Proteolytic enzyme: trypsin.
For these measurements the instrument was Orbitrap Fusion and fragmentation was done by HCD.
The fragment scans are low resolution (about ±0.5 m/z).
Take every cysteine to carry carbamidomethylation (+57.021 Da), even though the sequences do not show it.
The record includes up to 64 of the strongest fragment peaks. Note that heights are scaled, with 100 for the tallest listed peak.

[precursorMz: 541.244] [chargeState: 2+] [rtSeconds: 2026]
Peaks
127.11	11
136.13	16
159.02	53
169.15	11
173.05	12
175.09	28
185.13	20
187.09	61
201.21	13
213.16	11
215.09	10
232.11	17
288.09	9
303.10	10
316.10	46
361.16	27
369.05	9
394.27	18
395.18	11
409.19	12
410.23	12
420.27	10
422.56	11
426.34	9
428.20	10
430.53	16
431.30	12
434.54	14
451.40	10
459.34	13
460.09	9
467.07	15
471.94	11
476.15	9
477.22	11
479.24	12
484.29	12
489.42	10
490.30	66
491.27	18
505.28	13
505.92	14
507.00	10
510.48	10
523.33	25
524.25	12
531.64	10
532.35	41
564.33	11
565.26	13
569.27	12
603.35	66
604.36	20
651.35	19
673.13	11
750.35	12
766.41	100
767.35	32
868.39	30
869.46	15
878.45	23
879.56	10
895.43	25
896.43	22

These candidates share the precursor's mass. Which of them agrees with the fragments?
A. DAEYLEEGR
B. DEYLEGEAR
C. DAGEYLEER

A, that is, DAEYLEEGR.

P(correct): 0.99
Assignments:
- immonium Y, 136.13
- a2, 159.02
- b2-H2O, 169.15
- y1, 175.09
- b2, 187.09
- y2-NH3, 215.09
- y2, 232.11
- a3, 288.09
- b3, 316.10
- y3, 361.16
- b4, 479.24
- y4, 490.30
- y4 iso1, 491.27
- prec-H2O^2+, 532.35
- y5, 603.35
- y5 iso1, 604.36
- y6, 766.41
- y6 iso1, 767.35
- y7-NH3, 878.45
- y7-NH3 iso1, 879.56
- y7, 895.43